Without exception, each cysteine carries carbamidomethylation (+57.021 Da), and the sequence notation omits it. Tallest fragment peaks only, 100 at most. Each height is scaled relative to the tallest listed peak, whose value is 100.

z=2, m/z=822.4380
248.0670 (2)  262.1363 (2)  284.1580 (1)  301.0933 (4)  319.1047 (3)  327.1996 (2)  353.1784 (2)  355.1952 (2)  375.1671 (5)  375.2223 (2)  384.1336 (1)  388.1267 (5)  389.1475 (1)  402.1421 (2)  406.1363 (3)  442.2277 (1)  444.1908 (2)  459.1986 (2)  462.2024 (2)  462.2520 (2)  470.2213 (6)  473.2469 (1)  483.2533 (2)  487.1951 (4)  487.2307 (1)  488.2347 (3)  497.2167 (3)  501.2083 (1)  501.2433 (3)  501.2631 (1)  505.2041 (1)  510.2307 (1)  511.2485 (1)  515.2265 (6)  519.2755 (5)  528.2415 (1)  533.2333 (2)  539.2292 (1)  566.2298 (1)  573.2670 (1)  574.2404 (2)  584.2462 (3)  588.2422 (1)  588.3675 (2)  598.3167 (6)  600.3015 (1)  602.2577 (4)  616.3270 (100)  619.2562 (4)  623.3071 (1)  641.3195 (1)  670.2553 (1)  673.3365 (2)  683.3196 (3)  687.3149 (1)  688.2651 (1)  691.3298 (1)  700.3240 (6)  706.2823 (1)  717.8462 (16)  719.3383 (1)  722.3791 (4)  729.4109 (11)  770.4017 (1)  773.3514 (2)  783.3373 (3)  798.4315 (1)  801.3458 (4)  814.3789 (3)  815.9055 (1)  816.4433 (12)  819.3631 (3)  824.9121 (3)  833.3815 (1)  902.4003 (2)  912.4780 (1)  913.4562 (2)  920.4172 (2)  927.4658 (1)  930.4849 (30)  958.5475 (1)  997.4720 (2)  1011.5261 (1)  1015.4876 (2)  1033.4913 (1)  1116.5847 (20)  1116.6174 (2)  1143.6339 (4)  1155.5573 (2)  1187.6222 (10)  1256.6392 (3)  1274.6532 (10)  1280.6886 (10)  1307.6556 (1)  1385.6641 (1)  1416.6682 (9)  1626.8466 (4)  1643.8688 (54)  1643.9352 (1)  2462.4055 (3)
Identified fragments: precursor at 1643.8688; y12 at 1280.6886; y11 at 1143.6339; y13 2+ at 722.3791; b4 at 501.2433; b7 at 814.3789; y6 at 588.3675; y9 at 958.5475; b8 at 927.4658; a4 at 473.2469; y14-NH3 2+ at 770.4017
Suggested sequence: SLYHGQQLETLGGLK
Posterior probability: 90%
Mods: none
Elemental formula: C73H118N20O23
Monoisotopic mass: 1642.8679 Da
Precursor error: -3.9 ppm
Explained intensity: 17%
Cleavages seen: 7 of 14
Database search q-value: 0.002
Source protein: Transforming growth factor-beta-induced protein ig-h3 (tgfbi, A0A8C9ZY44)
Location: 440-454
Measured neutral mass: 1642.861 Da

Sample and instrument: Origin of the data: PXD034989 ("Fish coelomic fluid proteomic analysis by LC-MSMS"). Cleavage enzyme: trypsin. Mass spectrometer used: timsTOF Pro.